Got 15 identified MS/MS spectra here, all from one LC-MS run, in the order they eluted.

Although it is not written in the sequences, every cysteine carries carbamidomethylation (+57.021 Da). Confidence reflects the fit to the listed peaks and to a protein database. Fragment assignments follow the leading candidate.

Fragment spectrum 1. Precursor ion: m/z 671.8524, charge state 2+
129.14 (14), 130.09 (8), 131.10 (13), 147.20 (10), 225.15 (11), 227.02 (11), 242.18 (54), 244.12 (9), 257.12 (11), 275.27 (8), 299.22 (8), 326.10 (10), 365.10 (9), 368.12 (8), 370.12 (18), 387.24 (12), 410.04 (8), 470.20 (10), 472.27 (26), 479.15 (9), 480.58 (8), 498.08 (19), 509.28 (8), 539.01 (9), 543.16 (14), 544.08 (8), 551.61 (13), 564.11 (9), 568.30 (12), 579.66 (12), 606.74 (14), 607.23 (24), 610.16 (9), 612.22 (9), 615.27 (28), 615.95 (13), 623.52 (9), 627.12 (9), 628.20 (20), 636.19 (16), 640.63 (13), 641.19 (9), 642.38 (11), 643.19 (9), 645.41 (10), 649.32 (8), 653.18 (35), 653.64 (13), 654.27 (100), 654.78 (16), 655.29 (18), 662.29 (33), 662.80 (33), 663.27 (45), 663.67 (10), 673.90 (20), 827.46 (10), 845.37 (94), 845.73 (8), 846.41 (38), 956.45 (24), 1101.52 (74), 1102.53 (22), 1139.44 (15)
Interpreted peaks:
845.37: y8
1101.52: y11
615.27: y12^2
242.18: b2
299.22: b3
370.12: b4
498.08: b5
1139.44: b11
129.14: y1-18
956.45: y9-17
225.15: b2-17
470.20: a5
663.27: precursor-18^2
1102.53: y11 M+1
Assignment: LQGAQPTGKEEGK
Estimated confidence: 0.99
Mods: none
Calculated mass: 1341.6888 Da

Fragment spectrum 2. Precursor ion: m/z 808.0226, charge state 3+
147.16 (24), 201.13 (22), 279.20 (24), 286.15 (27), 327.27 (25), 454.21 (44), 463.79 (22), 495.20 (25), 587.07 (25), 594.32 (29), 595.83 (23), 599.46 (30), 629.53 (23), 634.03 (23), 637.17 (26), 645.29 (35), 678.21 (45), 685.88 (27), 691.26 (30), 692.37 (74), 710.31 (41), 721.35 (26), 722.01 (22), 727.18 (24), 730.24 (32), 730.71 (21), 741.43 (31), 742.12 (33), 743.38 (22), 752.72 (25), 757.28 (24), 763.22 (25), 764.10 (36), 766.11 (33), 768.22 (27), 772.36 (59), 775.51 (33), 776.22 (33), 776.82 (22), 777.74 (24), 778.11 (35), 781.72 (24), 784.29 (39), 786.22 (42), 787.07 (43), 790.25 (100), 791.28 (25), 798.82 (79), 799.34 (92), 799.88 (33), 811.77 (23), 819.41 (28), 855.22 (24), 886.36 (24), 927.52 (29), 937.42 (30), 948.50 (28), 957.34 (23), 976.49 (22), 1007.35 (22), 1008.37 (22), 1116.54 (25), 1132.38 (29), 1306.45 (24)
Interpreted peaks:
147.16: y1
784.29: y6
855.22: y7
1116.54: y9
327.27: b4
495.20: b6
691.26: b8
819.41: b9
948.50: b10
1306.45: b13
775.51: b15-18^2
Assignment: APGTPAPVQEENDCTAYM(ox)ETPK
Estimated confidence: 0.90
Mods: oxidation on M18
Calculated mass: 2421.0464 Da

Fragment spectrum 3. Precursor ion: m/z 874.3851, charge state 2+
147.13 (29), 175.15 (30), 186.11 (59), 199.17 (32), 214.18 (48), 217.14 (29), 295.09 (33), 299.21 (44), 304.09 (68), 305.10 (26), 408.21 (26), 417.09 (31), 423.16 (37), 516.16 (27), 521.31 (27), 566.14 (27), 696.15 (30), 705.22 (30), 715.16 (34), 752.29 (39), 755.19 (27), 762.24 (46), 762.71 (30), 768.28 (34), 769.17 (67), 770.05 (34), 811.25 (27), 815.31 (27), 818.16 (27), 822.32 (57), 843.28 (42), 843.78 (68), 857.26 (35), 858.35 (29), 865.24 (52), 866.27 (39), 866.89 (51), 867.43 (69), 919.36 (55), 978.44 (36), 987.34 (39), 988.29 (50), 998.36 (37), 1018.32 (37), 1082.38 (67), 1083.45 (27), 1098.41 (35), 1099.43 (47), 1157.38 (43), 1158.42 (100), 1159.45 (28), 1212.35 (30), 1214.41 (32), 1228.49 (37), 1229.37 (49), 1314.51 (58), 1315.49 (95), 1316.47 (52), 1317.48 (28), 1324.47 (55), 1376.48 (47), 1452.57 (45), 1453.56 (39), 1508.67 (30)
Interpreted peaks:
175.15: y1
423.16: y3
768.28: y6
1212.35: y10
752.29: b7
867.43: b8
217.14: b2-18
304.09: b3-18
865.24: precursor-18^2
Assignment: FSSITDTDICNAM(ox)TR
Estimated confidence: 0.90
Mods: oxidation on M13
Calculated mass: 1746.7553 Da

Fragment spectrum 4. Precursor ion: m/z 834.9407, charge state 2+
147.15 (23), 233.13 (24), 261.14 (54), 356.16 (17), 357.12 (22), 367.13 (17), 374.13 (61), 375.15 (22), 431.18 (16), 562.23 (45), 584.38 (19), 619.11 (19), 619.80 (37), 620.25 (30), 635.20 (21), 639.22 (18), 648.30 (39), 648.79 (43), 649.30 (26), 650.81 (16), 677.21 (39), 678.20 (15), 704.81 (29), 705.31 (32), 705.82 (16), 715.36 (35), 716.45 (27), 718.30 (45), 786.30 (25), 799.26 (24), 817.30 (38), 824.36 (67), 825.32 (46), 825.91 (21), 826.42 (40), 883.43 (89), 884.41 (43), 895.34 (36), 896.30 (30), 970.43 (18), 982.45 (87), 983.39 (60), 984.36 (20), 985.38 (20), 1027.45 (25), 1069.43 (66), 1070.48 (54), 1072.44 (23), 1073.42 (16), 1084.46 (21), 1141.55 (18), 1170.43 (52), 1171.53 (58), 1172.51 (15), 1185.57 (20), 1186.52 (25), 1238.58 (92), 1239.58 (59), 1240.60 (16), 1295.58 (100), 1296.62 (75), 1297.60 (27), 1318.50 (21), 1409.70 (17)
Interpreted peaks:
715.36: y7
883.43: y9
970.43: y10
1027.45: y11
1084.46: y12
1141.55: y13
1238.58: y14
619.80: y14^2
1295.58: y15
648.79: y15^2
705.31: y16^2
261.14: b2
374.13: b3
431.18: b4
356.16: b3-18
357.12: b3-17
233.13: a2
786.30: b9 or y8
825.91: precursor-18^2
375.15: b3 M+1
884.41: y9 M+1
1239.58: y14 M+1
1296.62: y15 M+1
Assignment: M(ox)LLGPGGGSPAPATSLAR
Estimated confidence: 0.99
Mods: oxidation on M1
Calculated mass: 1667.8665 Da

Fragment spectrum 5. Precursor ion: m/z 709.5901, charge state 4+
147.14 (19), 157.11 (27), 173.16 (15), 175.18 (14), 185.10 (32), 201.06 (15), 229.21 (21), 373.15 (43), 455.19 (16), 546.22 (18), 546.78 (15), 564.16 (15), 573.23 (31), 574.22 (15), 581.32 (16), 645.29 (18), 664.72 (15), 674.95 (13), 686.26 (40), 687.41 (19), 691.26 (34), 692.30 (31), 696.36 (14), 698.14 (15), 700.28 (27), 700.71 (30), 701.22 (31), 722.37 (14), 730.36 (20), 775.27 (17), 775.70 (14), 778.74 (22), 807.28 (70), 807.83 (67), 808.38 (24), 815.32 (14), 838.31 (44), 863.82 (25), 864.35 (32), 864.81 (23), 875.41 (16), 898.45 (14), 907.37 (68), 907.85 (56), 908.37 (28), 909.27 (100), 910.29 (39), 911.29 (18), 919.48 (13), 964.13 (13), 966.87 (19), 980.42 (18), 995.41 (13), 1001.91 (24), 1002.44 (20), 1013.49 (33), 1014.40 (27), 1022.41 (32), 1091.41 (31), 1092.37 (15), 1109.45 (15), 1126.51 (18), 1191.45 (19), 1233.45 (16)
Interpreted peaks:
147.14: y1
373.15: y3
573.23: y5
686.26: y6
1233.45: y11
807.28: y15^2
864.35: y16^2
907.37: y17^2
964.13: y18^2
185.10: b2
838.31: b7
909.27: b8
455.19: b8^2
1022.41: b9
1109.45: b10
966.87: b18^2
1001.91: b19^2
815.32: y7-18
898.45: y17-18^2
691.26: b6-18
1091.41: b10-18
674.95: b13-18^2
157.11: a2
778.74: y14^2 or b22^3
574.22: y5 M+1
687.41: y6 M+1
910.29: b8 M+1
1092.37: b10-18 M+1
Assignment: ALEHEEEALSLGSVHEAEAM(ox)LAEPEK
Estimated confidence: 0.99
Mods: oxidation on M20
Calculated mass: 2834.3280 Da

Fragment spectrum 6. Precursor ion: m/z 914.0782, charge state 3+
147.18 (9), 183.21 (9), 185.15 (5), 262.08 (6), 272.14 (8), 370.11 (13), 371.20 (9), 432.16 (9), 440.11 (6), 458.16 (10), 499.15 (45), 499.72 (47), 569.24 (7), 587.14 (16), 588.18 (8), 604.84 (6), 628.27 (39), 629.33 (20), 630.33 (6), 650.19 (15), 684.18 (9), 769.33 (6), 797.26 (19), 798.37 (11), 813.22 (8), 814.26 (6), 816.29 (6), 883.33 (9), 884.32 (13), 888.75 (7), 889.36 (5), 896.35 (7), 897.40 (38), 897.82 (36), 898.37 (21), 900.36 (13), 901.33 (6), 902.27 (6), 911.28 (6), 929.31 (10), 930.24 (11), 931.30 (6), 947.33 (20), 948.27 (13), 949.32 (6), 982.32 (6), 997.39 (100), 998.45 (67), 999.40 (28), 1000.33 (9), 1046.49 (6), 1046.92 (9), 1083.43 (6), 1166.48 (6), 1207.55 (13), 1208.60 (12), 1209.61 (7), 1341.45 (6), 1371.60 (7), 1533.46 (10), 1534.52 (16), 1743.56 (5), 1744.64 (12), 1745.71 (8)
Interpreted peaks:
272.14: y2
432.16: y3
628.27: y5
813.22: y7
900.36: y8
997.39: y9
499.72: y9^2
1207.55: y11
897.40: y17^2
1046.49: y20^2
650.19: b6
947.33: b9
1533.46: b15
1743.56: b17
883.33: y8-17
370.11: b4-18
929.31: b9-18
930.24: b9-17
1083.43: b11-18
629.33: y5 M+1
901.33: y8 M+1
931.30: b9-17 M+1
948.27: b9 M+1
998.45: y9 M+1
1208.60: y11 M+1
Assignment: GDSQDM(ox)PSLPGTSDEPIPSGQPVCPR
Estimated confidence: 0.90
Mods: oxidation on M6
Calculated mass: 2739.2116 Da

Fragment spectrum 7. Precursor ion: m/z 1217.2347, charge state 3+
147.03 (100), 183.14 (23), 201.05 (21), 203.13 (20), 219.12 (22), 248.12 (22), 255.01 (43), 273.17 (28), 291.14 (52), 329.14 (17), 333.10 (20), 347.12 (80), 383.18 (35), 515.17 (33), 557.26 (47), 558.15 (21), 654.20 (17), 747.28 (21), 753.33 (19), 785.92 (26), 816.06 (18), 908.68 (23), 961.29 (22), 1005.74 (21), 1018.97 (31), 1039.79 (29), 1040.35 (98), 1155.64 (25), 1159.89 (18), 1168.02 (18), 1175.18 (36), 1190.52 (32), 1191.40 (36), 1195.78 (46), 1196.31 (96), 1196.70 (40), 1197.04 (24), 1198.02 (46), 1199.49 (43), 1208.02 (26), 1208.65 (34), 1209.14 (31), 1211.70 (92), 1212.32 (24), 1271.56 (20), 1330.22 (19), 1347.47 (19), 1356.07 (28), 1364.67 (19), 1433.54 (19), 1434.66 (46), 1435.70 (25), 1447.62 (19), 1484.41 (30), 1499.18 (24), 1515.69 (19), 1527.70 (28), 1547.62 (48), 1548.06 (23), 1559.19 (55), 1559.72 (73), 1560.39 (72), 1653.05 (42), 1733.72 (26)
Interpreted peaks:
147.03: y1
248.12: y2
347.12: y3
557.26: y5
1271.56: y11
785.92: y14^2
1733.72: y15
1559.19: y26^2
1155.64: y29^3
333.10: b3
908.68: b15^2
1040.35: b17^2
1447.62: b24^2
1547.62: b26^2
329.14: y3-18
558.15: y5 M+1
Assignment: ANFSLPEKCDYM(ox)DEVTYGELEKEEAQPIVTK
Estimated confidence: 0.90
Mods: oxidation on M12
Calculated mass: 3648.6851 Da

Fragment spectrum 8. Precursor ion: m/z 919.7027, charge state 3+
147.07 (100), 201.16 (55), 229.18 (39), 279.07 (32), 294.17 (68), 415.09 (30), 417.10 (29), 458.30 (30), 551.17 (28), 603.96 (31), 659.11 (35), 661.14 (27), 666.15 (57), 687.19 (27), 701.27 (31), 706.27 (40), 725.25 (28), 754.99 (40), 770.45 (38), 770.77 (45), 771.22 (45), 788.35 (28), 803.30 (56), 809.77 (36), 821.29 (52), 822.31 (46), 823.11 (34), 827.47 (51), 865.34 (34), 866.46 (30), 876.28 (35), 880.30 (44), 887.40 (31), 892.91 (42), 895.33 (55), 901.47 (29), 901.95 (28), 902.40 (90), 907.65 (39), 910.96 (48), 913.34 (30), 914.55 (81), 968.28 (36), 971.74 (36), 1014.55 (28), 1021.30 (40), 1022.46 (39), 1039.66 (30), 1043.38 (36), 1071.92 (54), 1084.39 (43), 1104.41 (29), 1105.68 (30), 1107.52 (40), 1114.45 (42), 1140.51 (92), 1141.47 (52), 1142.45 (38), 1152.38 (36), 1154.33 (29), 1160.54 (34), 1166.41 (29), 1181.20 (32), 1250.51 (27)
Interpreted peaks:
147.07: y1
294.17: y2
706.27: y6
821.29: y7
1140.51: y10
701.27: y12^2
803.30: y14^2
1104.41: y19^2
279.07: b2
551.17: b5
666.15: b6
1152.38: b10
809.77: b14^2
895.33: b16^2
876.28: b8-18
1141.47: y10 M+1
Assignment: YDSGQDLDEEGM(ox)NM(ox)GDFDANNIFK
Estimated confidence: 0.90
Mods: oxidation on M12 and oxidation on M14
Calculated mass: 2756.0854 Da

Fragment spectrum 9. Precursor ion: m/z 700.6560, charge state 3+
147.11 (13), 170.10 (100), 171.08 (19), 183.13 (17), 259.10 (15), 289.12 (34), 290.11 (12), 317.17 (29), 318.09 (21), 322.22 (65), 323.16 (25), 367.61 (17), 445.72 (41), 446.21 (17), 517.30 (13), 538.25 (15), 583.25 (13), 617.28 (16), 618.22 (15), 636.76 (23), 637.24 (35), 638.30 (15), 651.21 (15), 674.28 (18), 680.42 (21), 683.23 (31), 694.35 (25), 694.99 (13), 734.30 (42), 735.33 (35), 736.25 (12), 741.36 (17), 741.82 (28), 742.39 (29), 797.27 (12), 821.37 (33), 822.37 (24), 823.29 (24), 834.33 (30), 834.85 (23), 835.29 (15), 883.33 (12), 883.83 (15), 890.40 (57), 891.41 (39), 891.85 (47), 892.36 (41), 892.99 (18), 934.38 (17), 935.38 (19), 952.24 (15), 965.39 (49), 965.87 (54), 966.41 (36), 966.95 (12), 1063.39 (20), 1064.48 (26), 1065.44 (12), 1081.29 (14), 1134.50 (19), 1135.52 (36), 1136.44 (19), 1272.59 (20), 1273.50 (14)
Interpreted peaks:
147.11: y1
317.17: y3
517.30: y5
680.42: y6
890.40: y8
445.72: y8^2
637.24: b6
694.35: b7
952.24: b9
1081.29: b10
892.36: b16^2
1063.39: b10-18
883.33: b16-18^2
638.30: b6 M+1
891.41: y8 M+1
Assignment: M(ox)DGPGYGEEEEPLYTVLGK
Estimated confidence: 0.99
Mods: oxidation on M1
Calculated mass: 2098.9405 Da

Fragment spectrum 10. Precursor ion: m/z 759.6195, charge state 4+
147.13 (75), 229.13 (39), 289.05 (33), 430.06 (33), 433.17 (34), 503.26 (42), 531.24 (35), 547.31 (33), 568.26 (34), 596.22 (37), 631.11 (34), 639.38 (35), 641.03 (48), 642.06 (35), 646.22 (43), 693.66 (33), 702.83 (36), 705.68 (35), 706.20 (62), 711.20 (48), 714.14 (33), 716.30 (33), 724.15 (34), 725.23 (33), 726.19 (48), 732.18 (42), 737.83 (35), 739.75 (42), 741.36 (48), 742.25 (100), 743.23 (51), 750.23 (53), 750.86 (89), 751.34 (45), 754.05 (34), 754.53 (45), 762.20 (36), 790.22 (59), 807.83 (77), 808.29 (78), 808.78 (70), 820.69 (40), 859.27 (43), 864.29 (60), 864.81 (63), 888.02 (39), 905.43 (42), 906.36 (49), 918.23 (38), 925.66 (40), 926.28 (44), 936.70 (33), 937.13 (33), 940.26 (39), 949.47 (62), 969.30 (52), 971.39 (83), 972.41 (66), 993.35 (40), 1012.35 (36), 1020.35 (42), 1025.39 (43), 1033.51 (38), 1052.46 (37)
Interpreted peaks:
147.13: y1
503.26: y4
905.43: y8
1052.46: y9
808.29: y14^2
864.81: y15^2
949.47: y17^2
993.35: y18^2
229.13: b2
Assignment: LDTM(ox)DKPAYSGLLGFEDNFSSLDLDKK
Estimated confidence: 0.99
Mods: oxidation on M4
Calculated mass: 3034.4481 Da

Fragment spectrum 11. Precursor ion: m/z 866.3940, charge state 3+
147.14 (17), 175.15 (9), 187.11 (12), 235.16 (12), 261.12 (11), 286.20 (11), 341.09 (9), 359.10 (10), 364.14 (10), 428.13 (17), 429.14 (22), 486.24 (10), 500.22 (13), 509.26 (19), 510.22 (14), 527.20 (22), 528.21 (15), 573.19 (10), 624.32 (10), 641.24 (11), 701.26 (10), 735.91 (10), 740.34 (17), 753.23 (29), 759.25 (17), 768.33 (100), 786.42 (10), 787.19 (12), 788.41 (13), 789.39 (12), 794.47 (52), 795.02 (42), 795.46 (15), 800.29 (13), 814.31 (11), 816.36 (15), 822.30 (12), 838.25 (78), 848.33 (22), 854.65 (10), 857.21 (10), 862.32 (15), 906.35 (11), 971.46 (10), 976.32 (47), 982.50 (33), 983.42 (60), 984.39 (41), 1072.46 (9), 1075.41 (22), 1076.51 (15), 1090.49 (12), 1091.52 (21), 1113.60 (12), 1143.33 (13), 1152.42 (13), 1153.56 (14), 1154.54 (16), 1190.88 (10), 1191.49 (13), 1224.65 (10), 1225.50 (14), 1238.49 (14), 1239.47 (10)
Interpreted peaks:
175.15: y1
500.22: y4
701.26: y6
816.36: y7
976.32: y8
1075.41: y9
1238.49: y10
740.34: y12^2
814.31: y13^2
862.32: y14^2
906.35: y15^2
235.16: b2
364.14: b3
527.20: b4
787.19: b6
971.46: b8
509.26: b4-18
1153.56: b19-18^2
1090.49: a9
1076.51: y9 M+1
1239.47: y10 M+1
Assignment: YAEYFISPM(ox)LQYVCDNSPEVR
Estimated confidence: 0.99
Mods: oxidation on M9
Calculated mass: 2596.1614 Da

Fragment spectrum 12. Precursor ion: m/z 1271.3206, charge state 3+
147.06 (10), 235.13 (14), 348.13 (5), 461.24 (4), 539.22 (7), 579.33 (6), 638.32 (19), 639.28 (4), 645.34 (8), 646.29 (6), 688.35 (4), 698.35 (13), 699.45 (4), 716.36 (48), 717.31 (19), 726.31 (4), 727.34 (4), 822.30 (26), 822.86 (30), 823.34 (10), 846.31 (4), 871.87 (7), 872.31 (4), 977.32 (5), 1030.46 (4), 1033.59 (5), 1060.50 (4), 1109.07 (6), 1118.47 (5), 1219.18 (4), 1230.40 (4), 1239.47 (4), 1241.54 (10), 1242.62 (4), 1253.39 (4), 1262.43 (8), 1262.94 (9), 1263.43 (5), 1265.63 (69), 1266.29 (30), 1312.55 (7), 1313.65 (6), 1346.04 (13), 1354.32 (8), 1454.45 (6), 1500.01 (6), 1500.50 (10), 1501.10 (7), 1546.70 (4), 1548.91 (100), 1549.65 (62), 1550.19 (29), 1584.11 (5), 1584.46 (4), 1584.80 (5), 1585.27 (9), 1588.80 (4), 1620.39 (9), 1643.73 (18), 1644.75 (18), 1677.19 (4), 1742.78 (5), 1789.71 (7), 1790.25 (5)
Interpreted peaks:
539.22: y5
638.32: y6
1241.54: y11
1312.55: y12
1500.50: y28^2
1548.91: y29^2
1584.11: y30^2
235.13: b2
348.13: b3
461.24: b4
645.34: b6
716.36: b7
698.35: b7-18
688.35: a7
1265.63: precursor-18^3
639.28: y6 M+1
699.45: b7-18 M+1
717.31: b7 M+1
1242.62: y11 M+1
1313.65: y12 M+1
Assignment: HPLILAAPPHDSPAAEDVYDVPPPAPDLYDVPPGLR
Estimated confidence: 0.90
Mods: none
Calculated mass: 3810.9257 Da

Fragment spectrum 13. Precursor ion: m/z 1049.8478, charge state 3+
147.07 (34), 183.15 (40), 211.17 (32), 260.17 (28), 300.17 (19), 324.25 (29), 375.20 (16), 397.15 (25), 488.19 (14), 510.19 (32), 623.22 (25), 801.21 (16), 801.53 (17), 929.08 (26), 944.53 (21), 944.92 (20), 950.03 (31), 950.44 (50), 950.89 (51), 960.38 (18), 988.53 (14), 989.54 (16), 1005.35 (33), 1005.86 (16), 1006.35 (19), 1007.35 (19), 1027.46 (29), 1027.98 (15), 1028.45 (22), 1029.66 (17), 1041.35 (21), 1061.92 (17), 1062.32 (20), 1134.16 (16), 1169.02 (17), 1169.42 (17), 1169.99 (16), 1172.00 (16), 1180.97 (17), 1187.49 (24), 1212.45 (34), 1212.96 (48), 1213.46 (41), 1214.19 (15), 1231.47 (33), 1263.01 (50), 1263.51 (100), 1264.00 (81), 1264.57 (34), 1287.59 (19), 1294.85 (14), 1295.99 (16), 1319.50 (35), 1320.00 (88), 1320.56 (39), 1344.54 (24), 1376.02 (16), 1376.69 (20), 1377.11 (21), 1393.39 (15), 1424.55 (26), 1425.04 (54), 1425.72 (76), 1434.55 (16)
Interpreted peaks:
147.07: y1
260.17: y2
375.20: y3
488.19: y4
801.53: y7
1027.46: y9
1187.49: y10
1434.55: y12
1005.35: y17^2
1062.32: y18^2
1169.02: y20^2
1212.96: y21^2
1263.51: y22^2
1320.00: y23^2
1376.02: y24^2
1425.04: y25^2
950.44: y25^3
300.17: b3
397.15: b4
510.19: b5
623.22: b6
Assignment: ADLPLLTSTLLGSHM(ox)FSCCPEGQQLDIK
Estimated confidence: 0.99
Mods: oxidation on M15
Calculated mass: 3146.5086 Da

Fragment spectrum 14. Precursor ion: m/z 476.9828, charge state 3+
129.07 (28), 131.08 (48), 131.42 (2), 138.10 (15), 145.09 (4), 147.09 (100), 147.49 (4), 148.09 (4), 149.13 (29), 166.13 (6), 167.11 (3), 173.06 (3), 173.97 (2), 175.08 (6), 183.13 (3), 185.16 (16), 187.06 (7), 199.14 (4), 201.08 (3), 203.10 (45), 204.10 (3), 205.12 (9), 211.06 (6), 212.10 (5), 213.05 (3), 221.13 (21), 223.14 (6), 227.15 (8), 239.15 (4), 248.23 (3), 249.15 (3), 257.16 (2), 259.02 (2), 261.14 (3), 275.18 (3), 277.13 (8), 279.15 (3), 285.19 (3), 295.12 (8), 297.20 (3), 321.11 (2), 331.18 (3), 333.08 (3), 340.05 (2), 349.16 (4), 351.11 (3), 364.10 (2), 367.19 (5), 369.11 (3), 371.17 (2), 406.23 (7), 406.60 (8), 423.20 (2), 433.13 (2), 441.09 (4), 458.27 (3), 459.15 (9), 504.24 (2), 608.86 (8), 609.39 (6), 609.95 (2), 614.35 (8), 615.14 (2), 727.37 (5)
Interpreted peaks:
175.08: y1
185.16: a2
Assignment: VLPLEILHIILR
Estimated confidence: 0.90
Mods: none
Calculated mass: 1427.9228 Da

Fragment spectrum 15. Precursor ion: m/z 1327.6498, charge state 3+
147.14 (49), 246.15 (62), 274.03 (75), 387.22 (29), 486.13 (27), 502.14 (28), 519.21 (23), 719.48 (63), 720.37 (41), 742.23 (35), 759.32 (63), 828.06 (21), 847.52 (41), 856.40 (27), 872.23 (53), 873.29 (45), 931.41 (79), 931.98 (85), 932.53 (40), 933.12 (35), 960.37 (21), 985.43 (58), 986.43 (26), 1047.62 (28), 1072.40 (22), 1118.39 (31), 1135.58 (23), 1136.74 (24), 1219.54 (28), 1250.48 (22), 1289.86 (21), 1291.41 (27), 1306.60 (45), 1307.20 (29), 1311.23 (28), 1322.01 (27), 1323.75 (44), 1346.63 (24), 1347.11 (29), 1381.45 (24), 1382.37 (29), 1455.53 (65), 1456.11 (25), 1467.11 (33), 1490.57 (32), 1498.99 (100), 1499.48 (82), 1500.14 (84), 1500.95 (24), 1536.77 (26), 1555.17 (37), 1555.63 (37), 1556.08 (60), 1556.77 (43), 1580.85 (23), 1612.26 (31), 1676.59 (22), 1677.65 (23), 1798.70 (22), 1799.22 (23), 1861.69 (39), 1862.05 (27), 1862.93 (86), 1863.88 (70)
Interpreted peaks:
147.14: y1
719.48: y7
847.52: y8
1047.62: y10
1536.77: y15
1862.05: y18
931.98: y18^2
1346.63: y24^2
1381.45: y25^2
1455.53: y26^2
1498.99: y27^2
1555.63: y28^2
1612.26: y29^2
1676.59: y30^2
274.03: b2
387.22: b3
502.14: b4
759.32: b6
872.23: b7
985.43: b8
1072.40: b9
1219.54: b10
742.23: b6-17
246.15: a2
1322.01: precursor-18^3
986.43: b8 M+1
Assignment: CLIDQELLSM(ox)ANFEEYFPLDSDTVSTVKPGAVFTK
Estimated confidence: 0.90
Mods: oxidation on M10
Calculated mass: 3979.9111 Da

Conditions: Species: Mus musculus. The digest was prepared with trypsin. Instrument and fragmentation method: Orbitrap Fusion Lumos, HCD. Fragment tolerance: 0.5 m/z.